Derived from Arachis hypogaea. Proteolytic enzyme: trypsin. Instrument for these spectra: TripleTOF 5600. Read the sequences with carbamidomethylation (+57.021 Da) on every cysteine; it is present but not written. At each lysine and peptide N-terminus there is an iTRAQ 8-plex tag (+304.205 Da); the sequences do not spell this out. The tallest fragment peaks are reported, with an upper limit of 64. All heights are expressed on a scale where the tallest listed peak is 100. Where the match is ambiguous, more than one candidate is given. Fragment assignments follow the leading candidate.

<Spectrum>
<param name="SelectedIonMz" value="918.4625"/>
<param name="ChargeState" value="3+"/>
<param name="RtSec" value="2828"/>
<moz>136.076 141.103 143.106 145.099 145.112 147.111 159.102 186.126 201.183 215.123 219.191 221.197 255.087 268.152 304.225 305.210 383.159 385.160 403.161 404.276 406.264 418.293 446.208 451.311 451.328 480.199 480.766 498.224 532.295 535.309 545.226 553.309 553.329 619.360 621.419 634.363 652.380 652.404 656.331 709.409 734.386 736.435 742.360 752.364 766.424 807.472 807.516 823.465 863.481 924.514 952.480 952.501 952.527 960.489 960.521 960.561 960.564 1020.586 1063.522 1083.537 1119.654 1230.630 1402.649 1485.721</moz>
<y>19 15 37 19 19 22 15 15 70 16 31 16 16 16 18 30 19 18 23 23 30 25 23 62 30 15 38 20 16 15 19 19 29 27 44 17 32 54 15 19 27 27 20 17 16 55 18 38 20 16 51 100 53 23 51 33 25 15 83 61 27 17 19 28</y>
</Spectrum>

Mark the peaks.
y1 +K = 451.31, y3 +GL = 621.42, y4 +D = 736.44, y5 +A = 807.47, y7 +NV = 1020.59, y8 +V = 1119.65, b1 +T = 406.26, b2 +F = 553.33, b3 +V = 652.40, b4 +G = 709.41, b5 +N = 823.47, b6 +E = 952.50, b7 +M = 1083.54, b8 +F = 1230.63, b10 +DG = 1402.65, b2-H2O = 535.31, b11-H2O = 1485.72, intact tag = 305.21

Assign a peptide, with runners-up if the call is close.
TFVGNEMFDGTMVNVADGLK, probability 99%

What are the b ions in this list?
b1, b2, b3, b4, b5, b6, b7, b8 and b10.

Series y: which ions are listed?
y1, y3, y4, y5, y7 and y8.

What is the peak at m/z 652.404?
What appears at m/z 652.404 is b3, namely the first 3 residues (TFV), charge 1+.

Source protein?
Alpha-ketoglutarate-dependent dioxygenase AlkB-like domain-containing protein (Ahy_B03g061942, A0A444ZST5), residues 271 to 290; it is shared, with other genes numbering 1.